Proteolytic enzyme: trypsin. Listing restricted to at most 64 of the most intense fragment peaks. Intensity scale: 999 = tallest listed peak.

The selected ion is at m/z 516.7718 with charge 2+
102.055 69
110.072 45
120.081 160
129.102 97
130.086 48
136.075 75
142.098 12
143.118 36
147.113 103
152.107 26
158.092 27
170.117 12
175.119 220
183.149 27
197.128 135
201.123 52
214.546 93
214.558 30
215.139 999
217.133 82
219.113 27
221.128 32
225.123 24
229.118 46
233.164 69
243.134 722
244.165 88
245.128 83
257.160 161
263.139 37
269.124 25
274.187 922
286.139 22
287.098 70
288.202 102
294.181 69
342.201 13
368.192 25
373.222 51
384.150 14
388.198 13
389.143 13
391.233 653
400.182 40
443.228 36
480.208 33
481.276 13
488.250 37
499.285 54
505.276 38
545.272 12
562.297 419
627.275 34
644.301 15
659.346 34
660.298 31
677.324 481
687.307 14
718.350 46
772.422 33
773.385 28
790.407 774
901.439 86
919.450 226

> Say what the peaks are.
147.113: y1; 294.181: y2; 391.233: y3; 505.276: y4; 562.297: y5; 677.324: y6; 790.407: y7; 919.450: y8; 243.134: b2; 129.102: y1-H2O; 130.086: y1-NH3; 373.222: y3-H2O; 488.250: y4-NH3; 545.272: y5-NH3; 660.298: y6-NH3; 773.385: y7-NH3; 901.439: y8-H2O; 225.123: b2-H2O; 215.139: a2; 201.123: int(LD-CO); 217.133: int(PF-CO); 229.118: int(LD); 245.128: int(PF); 269.124: int(GNP); 286.139: int(LDG); 287.098: int(DGN); 384.150: int(DGNP); 400.182: int(LDGN); 102.055: imm. E; 120.081: imm. F

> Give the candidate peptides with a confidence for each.
LELDGNPFK 99%

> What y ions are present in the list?
y1, y2, y3, y4, y5, y6, y7 and y8.